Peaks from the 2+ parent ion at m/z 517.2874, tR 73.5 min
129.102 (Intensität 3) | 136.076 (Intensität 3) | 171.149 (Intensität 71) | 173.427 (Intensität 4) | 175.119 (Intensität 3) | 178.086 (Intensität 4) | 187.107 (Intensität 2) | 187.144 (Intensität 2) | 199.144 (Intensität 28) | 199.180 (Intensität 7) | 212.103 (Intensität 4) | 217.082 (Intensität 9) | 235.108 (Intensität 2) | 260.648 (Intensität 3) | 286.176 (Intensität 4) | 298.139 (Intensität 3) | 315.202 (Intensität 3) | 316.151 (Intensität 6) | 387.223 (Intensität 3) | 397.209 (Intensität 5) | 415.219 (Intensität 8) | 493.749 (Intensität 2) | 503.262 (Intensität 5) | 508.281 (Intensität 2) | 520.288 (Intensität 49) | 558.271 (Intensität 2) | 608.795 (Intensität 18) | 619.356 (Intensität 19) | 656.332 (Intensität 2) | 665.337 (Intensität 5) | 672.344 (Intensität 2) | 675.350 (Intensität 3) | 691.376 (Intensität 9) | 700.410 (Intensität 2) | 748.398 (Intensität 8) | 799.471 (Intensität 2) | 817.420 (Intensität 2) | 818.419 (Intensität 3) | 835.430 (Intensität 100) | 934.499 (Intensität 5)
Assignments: y_1 (175.12); y_4 (520.29); y_4^2 (260.65); y_5 (619.36); y_6 (748.40); y_7 (835.43); y_8 (934.50); b_2 (199.14); b_3 (286.18); b_4 (415.22); y_4-NH3 (503.26); y_7-H2O (817.42); b_4-H2O (397.21); a_2 (171.15); a_4 (387.22); parent-H2O^2 (508.28); VS internal (187.11); SE internal (217.08); VSE-H2O internal (298.14); VSE internal (316.15)
Sequence: VVSEVPFTR
Chance of being right: 99%
Modifications: none; Chemical formula: C47H76N12O14; Calculated mass: 1032.5604 Da; Explained intensity: 80%; Bonds covered: 6 of 8; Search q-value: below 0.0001; From protein: Cysteine desulfurase IscS (nifS, A0AA41FK07); Location: 276-284; Species: Enterocloster citroniae; Residues the ladder does not order: P6-T8

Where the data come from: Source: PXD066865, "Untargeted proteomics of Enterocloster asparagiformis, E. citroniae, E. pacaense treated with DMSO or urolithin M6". Recorded for this sample: material: cell lysate; treatment: vehicle (DMSO); time: 4 h. The proteins had been digested by trypsin. The data come from Orbitrap Fusion.